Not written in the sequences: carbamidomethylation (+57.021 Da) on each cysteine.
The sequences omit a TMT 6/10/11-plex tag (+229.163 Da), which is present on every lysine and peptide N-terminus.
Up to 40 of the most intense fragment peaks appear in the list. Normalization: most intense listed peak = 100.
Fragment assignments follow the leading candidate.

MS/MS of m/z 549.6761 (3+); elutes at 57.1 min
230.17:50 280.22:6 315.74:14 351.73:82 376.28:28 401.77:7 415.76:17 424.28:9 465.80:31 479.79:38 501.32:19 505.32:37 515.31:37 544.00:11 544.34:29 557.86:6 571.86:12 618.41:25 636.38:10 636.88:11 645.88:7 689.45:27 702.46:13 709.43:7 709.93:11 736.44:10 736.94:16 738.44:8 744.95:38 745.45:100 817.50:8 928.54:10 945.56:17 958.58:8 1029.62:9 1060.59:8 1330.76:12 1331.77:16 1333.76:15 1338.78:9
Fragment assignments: 376.28 y1, 505.32 y2, 618.41 y3, 689.45 y4, 817.50 y5, 945.56 y6, 1060.59 y7, 702.46 b2, 351.73 b2++, 415.76 b3++, 958.58 b4, 479.79 b4++, 1029.62 b5, 515.31 b5++, 571.86 b6++, 636.38 b7++, 928.54 y6-NH3, 544.00 precursor-NH3+++, 230.17 intact tag, 636.88 b7++ 13C
Proposed sequence: KDQQAIEK (confidence 99%)
Formula: C64[13C]12H130N15[15N]3O21; Monoisotopic mass: 1645.9972 Da; Share of listed intensity explained: 55%; Cleavages seen: 7 of 7; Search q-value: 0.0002; Protein's organism: Desulfitobacterium hafniense; Order not fixed by the main ion series: none

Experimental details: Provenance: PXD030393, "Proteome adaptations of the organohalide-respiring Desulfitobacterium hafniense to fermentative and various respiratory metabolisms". The sample comes from Desulfitobacterium hafniense DCB-2. Conditions of this sample: strain: DCB-2; material: cells; extract: OFF-Gel peptide fraction; fraction: 07. The proteins were cleaved with trypsin. Fragmentation by HCD; spectra measured on Orbitrap Fusion Lumos.